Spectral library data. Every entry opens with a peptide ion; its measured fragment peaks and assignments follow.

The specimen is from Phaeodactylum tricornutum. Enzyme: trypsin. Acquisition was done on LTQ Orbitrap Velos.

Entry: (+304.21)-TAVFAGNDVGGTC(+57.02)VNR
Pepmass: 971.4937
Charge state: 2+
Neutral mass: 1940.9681
       mz     Abund       Ion
=============================
  112.087         6 imm(R-NH3)
  133.043         7 imm(C(cam))
  141.094        12
  143.101        10
  145.109        11
  147.110        12
  158.092         7    y1-NH3
  159.104         7
  160.088         4
  161.111        10
  163.111         4
  175.119        46        y1
  188.152         5
  201.183        31
  203.183        24
  205.190        10
  210.200         3
  215.084         5
  219.113         3   int(FA)
  219.194        15
  221.194        12
  229.109         5
  231.118         4
  232.111         6
  247.140         4
  257.106         7
  259.111        12
  272.136        20    y2-NH3
  289.162        10        y2
  305.209        10
  358.142         8
  362.231        28
  371.200         7    y3-NH3
  373.216         3
  376.126         5 int(GGTC(+57.02))
  378.261         4        a1
  388.248        47
  405.280         4
  406.257        50        b1
  412.184         4
  413.416         3
  431.290         9
  433.270         7
  447.201         4
  449.300        20        a2
  459.283        25    b2-H2O
  475.195         6 int(TC(+57.02)VN)
  476.292         4
  477.294        80        b2
  488.172         4
  502.757         3
  505.207         6
  531.241         7    y4-NH3
  548.260         7        y4
  548.367        24        a3
  558.351         7    b3-H2O
  559.249         3
  575.354         4
  576.362        50        b3
  649.307         4        y5
  689.313         6    y6-NH3
  695.446         4
  705.433         3    b4-H2O
  706.338         6        y6
  723.427        15        b4
  747.362         4
  763.349        25        y7
  776.359         3
  794.478         8        b5
  845.396         8    y8-NH3
  862.419       100        y8
  870.565         3
  872.399         5
  914.761         3
  942.402         4
  960.413         8    y9-NH3
  977.442         9        y9
 1074.463         5   y10-NH3
 1080.566        10        b8
 1091.483         7       y10
 1148.512        31       y11
 1180.596         4
 1193.407         3
 1202.504         3   y12-NH3
 1219.546        33       y12
 1350.558         3
 1366.613        46       y13
 1465.688        19       y14
 1467.625         4
 1536.720        26       y15
 1546.773         4
 1593.749         9
 1620.736         3
 1621.786         8
 1637.767        49
 1780.978         3
 1797.846         6
 1803.084         4
 1833.119         3
 1862.158         3
Posterior probability: 0.99

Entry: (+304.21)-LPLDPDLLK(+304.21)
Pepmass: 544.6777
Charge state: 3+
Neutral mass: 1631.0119
       mz     Abund       Ion
=============================
  139.087         2
  143.101         4
  145.108         5
  147.109         4
  149.116         2
  159.102         1
  161.111         2
  183.149         4 int(PL-CO)
  185.092         6 int(DP-CO)
  199.181         3 int(LL-CO)
  201.124         2
  201.184         7
  203.184         3
  205.190         3
  211.144         3   int(PL)
  213.087        31   int(DP)
  219.194        12
  221.194         4
  223.201         3
  227.176         1   int(LL)
  233.132         1
  258.177         4
  280.166         3
  282.704         2      y2^2
  298.175         3
  304.228         2
  305.210        13 whole tag
  326.171        41  int(PLD)
  328.114         9  int(DPD)
  346.218         1
  388.284         2
  390.299         7        a1
  393.251         3
  411.264         1
  417.292         4
  418.294       100        b1
  439.257         2
  441.198         2 int(LDPD)
  445.285        12      y5^2
  450.313         4
  451.315        75        y1
  515.342         2        b2
  525.274         1
  538.251        10 int(PLDPD)
  563.401         2
  564.399        44        y2
  575.343         1
  600.437         2        a3
  625.375         1
  628.431         9        b3
  651.332         2 int(PLDPDL)
  677.483        13        y3
  742.455         1
  743.457        40        b4
  792.510        10        y4
  889.563        11        y5
  954.534         2
  955.537        28        b6
 1004.593         2        y6
 1068.619         5        b7
Posterior probability: 0.99

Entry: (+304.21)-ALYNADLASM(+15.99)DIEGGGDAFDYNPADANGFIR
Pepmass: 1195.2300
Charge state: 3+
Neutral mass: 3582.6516
       mz     Abund       Ion
=============================
  101.216         7
  104.645         6
  104.650         6
  121.834         8
  122.981         8
  143.274         7
  153.604         7
  157.382         7
  158.046         9
  175.118        11        y1
  187.899         7
  193.836         7
  243.574         8
  248.663         7
  258.356         8
  276.668        10
  285.290         7
  321.833         7
  350.102        16 int(SM(+15.99)D)
  376.247        21        b1
  398.464         7
  421.138        13 int(ASM(+15.99)D)
  428.281        13
  481.249         9
  489.327        18        b2
  492.295        17        y4
  533.714         8
  606.321        13
  613.356        11
  677.369        37        y6
  766.448        11        b4
  792.398        21        y7
  837.482        23        b5
  902.153         8
  943.458        10    y9-NH3
  952.498        57        b6
  960.489       100        y9
 1065.583        39        b7
 1074.524        46       y10
 1127.691         8
 1128.708        11
 1136.616        55        b8
 1141.612        11
 1223.653        13        b9
 1227.649         8
 1237.594        22       y11
 1306.706        10
 1352.615        38       y12
 1485.785        13
 1499.684        25       y13
 1570.693        11
 1598.835        15
 1639.333         8
 1729.001        10
Posterior probability: 0.99